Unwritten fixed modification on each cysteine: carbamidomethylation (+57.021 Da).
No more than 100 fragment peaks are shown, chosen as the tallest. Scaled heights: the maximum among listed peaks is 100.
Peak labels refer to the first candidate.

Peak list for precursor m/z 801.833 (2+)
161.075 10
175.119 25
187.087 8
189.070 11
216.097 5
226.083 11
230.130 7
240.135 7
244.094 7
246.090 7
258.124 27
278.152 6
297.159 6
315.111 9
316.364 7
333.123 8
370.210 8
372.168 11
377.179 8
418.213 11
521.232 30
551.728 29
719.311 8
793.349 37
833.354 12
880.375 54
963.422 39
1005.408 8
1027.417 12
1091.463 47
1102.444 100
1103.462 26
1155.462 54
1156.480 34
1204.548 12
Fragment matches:
175.119  y1
719.311  y6
833.354  y7
1005.408  y9
1102.444  y10
551.728  y10++
258.124  b2
372.168  b3
230.130  a2
Best candidate: AWNEPGDNSNNNDR (prob. 0.99)
Theoretical neutral mass: 1601.6455 Da
Explained intensity: 32%
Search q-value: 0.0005
Protein match: Protein HflK (hflK, Q9HUM2)
Position in protein: 2-15
Protein's organism: Pseudomonas aeruginosa
Neutral mass: 1601.651 Da
Residues the ladder does not order: A1-W2, G6-D7, S9-D13
Probably mixed in: GMGSLGAM(+15.99)SGSQGSSDR/2 at m/z 800.84, with b2 189.070, b3 246.090, b4 333.123, y3 377.179, y5 521.232, y8 793.349, y9 880.375, y10 1027.417

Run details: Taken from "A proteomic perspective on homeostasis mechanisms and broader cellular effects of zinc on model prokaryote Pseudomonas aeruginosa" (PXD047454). Sample origin: Pseudomonas aeruginosa PAO1. Sample conditions: material: cells; medium: M9 minimal medium; time: 16 h (mid-log phase). Digestion: trypsin. Tandem mass spectra were obtained on Q Exactive.